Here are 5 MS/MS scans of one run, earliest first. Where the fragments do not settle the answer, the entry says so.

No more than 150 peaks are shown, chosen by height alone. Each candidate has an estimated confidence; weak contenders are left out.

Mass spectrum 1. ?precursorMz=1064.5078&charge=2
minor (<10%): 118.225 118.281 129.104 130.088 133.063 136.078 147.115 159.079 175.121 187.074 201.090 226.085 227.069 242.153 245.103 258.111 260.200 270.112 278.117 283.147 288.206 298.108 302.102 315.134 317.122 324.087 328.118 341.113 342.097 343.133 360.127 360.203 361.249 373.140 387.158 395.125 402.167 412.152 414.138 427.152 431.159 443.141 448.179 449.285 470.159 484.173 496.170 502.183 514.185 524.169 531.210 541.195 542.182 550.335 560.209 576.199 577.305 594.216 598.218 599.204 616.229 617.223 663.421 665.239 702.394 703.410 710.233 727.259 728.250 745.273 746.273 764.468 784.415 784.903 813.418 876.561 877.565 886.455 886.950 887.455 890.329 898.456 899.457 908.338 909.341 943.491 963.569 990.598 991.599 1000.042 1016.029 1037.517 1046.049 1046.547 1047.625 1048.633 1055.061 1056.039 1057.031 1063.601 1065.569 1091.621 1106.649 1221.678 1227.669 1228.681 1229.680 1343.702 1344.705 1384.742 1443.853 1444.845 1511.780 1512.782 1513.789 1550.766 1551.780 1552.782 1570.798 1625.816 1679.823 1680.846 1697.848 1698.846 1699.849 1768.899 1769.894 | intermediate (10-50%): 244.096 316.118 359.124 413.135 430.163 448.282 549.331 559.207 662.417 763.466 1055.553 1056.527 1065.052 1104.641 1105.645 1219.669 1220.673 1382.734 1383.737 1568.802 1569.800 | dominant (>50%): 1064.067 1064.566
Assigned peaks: 147.115 y1, 260.200 y2, 361.249 y3, 448.282 y4, 549.331 y5, 662.417 y6, 763.466 y7, 990.598 y9, 1047.625 y10, 1104.641 y11, 1219.669 y12, 1382.734 y13, 1511.780 y14, 1568.802 y15, 784.903 y15^2, 1697.848 y16, 1768.899 y17, 244.096 b2, 359.124 b3, 430.163 b4, 559.207 b5, 616.229 b6, 745.273 b7, 908.338 b8, 129.104 y1-H2O, 130.088 y1-NH3, 1551.780 y15-NH3, 1679.823 y16-H2O, 226.085 b2-H2O, 227.069 b2-NH3, 341.113 b3-H2O, 342.097 b3-NH3, 412.152 b4-H2O, 413.135 b4-NH3, 541.195 b5-H2O, 542.182 b5-NH3, 598.218 b6-H2O, 599.204 b6-NH3, 727.259 b7-H2O, 728.250 b7-NH3, 890.329 b8-H2O, 402.167 a4, 531.210 a5, 159.079 internal DA-CO, 187.074 internal DA, 201.090 internal AE, 258.111 internal AEG, 298.108 internal DAE-H2O, 315.134 internal QDA, 316.118 internal DAE, 373.140 internal DAEG, 387.158 internal AEGE, 136.078 Y immonium, 317.122 internal DAE 13C, 360.127 b3 13C, 414.138 b4-NH3 13C, 449.285 y4 13C, 550.335 y5 13C, 560.209 b5 13C, 663.421 y6 13C, 746.273 b7 13C, 764.468 y7 13C, 909.341 b8 13C, 991.599 y9 13C, 1048.633 y10 13C, 1105.645 y11 13C, 1106.649 y11 13C2, 1220.673 y12 13C, 1221.678 y12 13C2, 1383.737 y13 13C, 1384.742 y13 13C2, 1512.782 y14 13C, 1513.789 y14 13C2, 1552.782 y15-NH3 13C, 1569.800 y15 13C, 1570.798 y15 13C2, 1698.846 y16 13C, 1699.849 y16 13C2, 1769.894 y17 13C
Candidates, best first:
  DQDAEGEYDGGNLTLTSTLK at M+1: 99%

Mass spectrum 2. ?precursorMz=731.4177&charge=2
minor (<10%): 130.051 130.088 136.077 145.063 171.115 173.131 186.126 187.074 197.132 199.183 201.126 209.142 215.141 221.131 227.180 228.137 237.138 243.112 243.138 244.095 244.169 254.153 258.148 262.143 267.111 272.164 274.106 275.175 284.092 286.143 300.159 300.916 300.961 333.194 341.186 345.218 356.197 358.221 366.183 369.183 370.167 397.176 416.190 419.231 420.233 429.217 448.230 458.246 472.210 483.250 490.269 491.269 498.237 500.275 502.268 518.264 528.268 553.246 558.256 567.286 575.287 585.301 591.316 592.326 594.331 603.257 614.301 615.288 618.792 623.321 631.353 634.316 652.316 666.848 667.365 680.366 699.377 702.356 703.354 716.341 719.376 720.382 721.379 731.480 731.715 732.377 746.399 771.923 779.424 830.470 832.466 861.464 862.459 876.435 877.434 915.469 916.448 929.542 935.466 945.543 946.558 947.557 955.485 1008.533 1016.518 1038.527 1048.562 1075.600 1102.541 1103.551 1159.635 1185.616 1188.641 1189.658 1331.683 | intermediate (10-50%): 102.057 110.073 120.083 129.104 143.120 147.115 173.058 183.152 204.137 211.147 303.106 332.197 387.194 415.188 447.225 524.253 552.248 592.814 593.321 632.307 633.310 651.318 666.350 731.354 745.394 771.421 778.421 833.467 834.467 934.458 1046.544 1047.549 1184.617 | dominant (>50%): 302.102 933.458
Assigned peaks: 147.115 y1, 204.137 y2, 332.197 y3, 419.231 y4, 490.269 y5, 591.316 y6, 719.376 y7, 832.466 y8, 945.543 y9, 272.164 b3, 129.104 y1-H2O, 130.088 y1-NH3, 186.126 y2-H2O, 702.356 y7-NH3, 254.153 b3-H2O, 369.183 b4-NH3, 244.169 a3, 420.233 y4 13C, 703.354 y7-NH3 13C, 720.382 y7 13C, 721.379 y7 13C2, 833.467 y8 13C, 834.467 y8 13C2
Candidates, best first:
  ASINQLLQTASQGK at M+3: 65%
  ASIN(deam)QLLQTASQGK at M+2: 25%
Either deamidation, or the instrument picked a heavier isotope.

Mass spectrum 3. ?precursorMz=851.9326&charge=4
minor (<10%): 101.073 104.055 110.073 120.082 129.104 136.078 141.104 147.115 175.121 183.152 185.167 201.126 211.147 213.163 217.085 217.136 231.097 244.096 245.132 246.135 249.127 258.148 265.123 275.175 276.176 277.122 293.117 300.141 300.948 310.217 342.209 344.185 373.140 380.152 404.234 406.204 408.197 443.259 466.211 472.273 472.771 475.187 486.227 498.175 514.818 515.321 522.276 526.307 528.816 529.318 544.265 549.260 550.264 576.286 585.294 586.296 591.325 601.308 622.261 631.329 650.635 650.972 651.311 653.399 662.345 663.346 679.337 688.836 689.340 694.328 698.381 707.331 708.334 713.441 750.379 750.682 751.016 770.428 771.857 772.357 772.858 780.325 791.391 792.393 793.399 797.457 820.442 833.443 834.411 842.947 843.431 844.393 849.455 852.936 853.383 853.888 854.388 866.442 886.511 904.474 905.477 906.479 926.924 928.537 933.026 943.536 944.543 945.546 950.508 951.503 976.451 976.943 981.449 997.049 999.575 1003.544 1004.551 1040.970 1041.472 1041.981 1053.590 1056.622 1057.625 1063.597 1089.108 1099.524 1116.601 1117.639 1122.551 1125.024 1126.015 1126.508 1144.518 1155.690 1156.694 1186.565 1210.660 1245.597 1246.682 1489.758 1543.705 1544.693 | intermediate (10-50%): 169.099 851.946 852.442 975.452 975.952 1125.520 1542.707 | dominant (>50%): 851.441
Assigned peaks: 147.115 y1, 275.175 y2, 601.308 y4, 844.393 y6, 981.449 y7, 1144.518 y8, 1542.707 y12, 771.857 y12^2, 926.924 y14^2, 975.452 y15^2, 650.635 y15^3, 1040.970 y16^2, 1125.024 y18^2, 404.234 b3, 713.441 b6, 943.536 b8, 472.273 b8^2, 1056.622 b9, 528.816 b9^2, 1155.690 b10, 129.104 y1-H2O, 258.148 y2-NH3, 797.457 b7-NH3, 300.141 internal PAM, 310.217 internal PIV, 342.209 internal EIV, 344.185 internal TEI, 408.197 internal PFY, 443.259 internal IVTE, 544.265 internal PAMPF, 576.286 internal PFYPA, 653.399 internal PIVTEI, 707.331 internal PAMPFY, 101.073 Q immonium, 104.055 M immonium, 110.073 H immonium, 120.082 F immonium, 136.078 Y immonium, 472.771 b8^2 13C, 529.318 b9^2 13C, 650.972 y15^3 13C, 651.311 y15^3 13C2, 708.334 internal PAMPFY 13C, 772.357 y12^2 13C, 772.858 y12^2 13C2, 944.543 b8 13C, 945.546 b8 13C2, 975.952 y15^2 13C, 976.451 y15^2 13C2, 1041.472 y16^2 13C, 1041.981 y16^2 13C2, 1057.625 b9 13C, 1125.520 y18^2 13C, 1126.015 y18^2 13C2, 1126.508 y18^2 13C3, 1156.694 b10 13C, 1543.705 y12 13C
Candidates, best first:
  FKQPIVTEIVPAMPFYPAETYHQDYYQK at M+1: 99%

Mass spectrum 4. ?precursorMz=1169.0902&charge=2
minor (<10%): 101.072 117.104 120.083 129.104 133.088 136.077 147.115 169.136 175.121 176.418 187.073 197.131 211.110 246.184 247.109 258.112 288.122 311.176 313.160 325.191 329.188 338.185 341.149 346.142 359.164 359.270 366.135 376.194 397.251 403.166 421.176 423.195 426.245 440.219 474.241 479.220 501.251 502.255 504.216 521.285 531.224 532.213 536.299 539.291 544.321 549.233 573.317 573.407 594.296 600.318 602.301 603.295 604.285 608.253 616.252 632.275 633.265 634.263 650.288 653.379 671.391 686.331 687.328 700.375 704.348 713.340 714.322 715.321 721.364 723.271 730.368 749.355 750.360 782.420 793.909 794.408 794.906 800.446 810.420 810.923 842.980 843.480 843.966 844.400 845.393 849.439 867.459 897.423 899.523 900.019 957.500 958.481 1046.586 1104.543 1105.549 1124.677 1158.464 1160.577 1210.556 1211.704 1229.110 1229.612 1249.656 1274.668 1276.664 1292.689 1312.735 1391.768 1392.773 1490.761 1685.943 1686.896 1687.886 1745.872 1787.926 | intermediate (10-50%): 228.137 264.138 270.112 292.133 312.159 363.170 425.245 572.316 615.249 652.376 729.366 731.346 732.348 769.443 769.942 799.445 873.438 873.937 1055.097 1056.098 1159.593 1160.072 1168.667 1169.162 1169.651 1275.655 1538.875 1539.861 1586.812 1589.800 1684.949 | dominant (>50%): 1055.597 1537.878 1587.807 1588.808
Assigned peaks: 175.121 y1, 338.185 y2, 501.251 y3, 600.318 y4, 729.366 y5, 844.400 y6, 1104.543 y8, 1274.668 y10, 1586.812 y13, 793.909 y13^2, 958.481 y16^2, 292.133 b2, 363.170 b3, 549.233 b5, 650.288 b6, 749.355 b7, 346.142 b3-NH3, 403.166 b4-NH3, 531.224 b5-H2O, 532.213 b5-NH3, 632.275 b6-H2O, 633.265 b6-NH3, 731.346 b7-H2O, 101.072 a1, 264.138 a2, 721.364 a7, 120.083 F immonium, 136.077 Y immonium, 502.255 y3 13C, 634.263 b6-NH3 13C, 730.368 y5 13C, 732.348 b7-H2O 13C, 750.360 b7 13C, 794.408 y13^2 13C, 794.906 y13^2 13C2, 1105.549 y8 13C, 1587.807 y13 13C, 1588.808 y13 13C2, 1589.800 y13 13C3
Candidates, best first:
  QYAGETVPSQGLFLDEVYYR at M+2: 98%

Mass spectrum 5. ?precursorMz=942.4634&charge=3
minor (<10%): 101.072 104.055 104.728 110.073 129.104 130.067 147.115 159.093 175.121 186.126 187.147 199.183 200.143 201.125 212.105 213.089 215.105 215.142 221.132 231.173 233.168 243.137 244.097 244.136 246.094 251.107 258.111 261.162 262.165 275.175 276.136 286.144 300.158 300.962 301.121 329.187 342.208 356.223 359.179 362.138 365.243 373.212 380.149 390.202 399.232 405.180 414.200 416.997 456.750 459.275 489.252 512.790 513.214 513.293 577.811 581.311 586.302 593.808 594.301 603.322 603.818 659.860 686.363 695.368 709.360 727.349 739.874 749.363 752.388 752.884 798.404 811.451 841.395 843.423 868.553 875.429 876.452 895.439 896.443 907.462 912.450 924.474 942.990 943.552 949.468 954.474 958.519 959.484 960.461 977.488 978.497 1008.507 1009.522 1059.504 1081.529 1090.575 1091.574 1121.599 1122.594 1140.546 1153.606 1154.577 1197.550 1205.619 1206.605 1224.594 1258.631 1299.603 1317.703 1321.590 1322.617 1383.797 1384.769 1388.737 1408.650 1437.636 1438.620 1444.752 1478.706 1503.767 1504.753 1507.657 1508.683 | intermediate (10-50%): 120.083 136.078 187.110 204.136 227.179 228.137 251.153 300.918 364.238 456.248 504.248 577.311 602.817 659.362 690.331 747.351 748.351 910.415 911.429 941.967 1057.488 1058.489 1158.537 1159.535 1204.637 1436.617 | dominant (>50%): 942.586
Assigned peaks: 147.115 y1, 204.136 y2, 275.175 y3, 390.202 y4, 504.248 y5, 690.331 y6, 747.351 y7, 910.415 y8, 1057.488 y9, 1158.537 y10, 1321.590 y11, 1436.617 y12, 1507.657 y13, 251.153 b2, 364.238 b3, 876.452 b7, 977.488 b8, 489.252 b8^2, 1090.575 b9, 1204.637 b10, 602.817 b10^2, 1317.703 b11, 659.362 b11^2, 1388.737 b12, 1503.767 b13, 752.388 b13^2, 129.104 y1-H2O, 186.126 y2-H2O, 187.110 y2-NH3, 959.484 b8-H2O, 960.461 b8-NH3, 593.808 b10-H2O^2, 594.301 b10-NH3^2, 686.363 b12-NH3^2, 949.468 b16-NH3^2, 187.147 internal TL-CO, 200.143 internal LN-CO, 212.105 internal PN, 215.142 internal TL, 228.137 internal LN, 244.097 internal DAG, 300.158 internal LAD, 329.187 internal TLN, 362.138 internal DYT-H2O, 380.149 internal DYT, 414.200 internal NLAD, 513.214 internal PNWD, 727.349 internal PNWDTL, 110.073 H immonium, 120.083 F immonium, 136.078 Y immonium, 159.093 W immonium, 365.243 b3 13C, 603.322 b10^2 13C, 659.860 b11^2 13C, 748.351 y7 13C, 752.884 b13^2 13C, 978.497 b8 13C, 1058.489 y9 13C, 1091.574 b9 13C, 1159.535 y10 13C
Candidates, best first:
  LHIPNWDTLNLADYTFYGWNDAGK at M+1: 99%

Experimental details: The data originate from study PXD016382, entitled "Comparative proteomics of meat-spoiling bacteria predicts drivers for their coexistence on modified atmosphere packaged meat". The sample: material: bacterial cells; medium: meat simulation medium; time: exponential growth phase. Digestion was done with trypsin. Fragment spectra were generated by HCD and measured on Q Exactive HF-X.